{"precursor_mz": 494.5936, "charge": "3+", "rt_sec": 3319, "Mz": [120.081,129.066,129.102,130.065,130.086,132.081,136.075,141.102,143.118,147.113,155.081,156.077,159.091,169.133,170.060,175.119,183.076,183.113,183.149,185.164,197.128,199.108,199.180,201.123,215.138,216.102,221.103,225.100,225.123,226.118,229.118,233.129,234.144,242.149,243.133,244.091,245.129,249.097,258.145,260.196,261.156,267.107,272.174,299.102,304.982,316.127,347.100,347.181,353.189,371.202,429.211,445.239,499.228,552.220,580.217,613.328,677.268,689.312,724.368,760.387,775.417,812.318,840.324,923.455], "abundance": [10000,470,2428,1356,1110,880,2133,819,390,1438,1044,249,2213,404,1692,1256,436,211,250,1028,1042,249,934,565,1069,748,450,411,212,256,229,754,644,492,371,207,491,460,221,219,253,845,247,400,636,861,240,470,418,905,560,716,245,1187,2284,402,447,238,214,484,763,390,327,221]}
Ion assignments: 147.11 is y1 +K, 234.14 is y2 +S, 371.20 is y3 +H, 613.33 is y5 +EL, 316.13 is b2 +WE, 429.21 is b3 +L, 129.10 is y1-H2O, 130.09 is y1-NH3, 353.19 is y3-H2O, 923.46 is y8-NH3, 724.37 is b6-NH3, 159.09 is imm(W)
Best match: WELIQAQELHSK (99%)
Mods: none | Elemental formula: C67H104N18O20 | Theoretical neutral mass: 1480.7674 Da | Mass error: -5.7 ppm | Matched intensity: 21% | Bonds covered: 6 of 11 | Species: Mus musculus | Measured neutral mass: 1480.759 Da

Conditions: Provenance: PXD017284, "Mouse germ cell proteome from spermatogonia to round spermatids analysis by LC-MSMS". The sample was prepared from Mus musculus. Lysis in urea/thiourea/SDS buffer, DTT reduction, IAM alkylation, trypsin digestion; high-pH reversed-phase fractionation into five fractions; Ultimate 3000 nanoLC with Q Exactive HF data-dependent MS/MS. Recorded for this sample: material: male germ cells; fraction: fraction 2. Proteolysis was carried out with trypsin. Mass spectrometer Q Exactive HF, fragmentation HCD.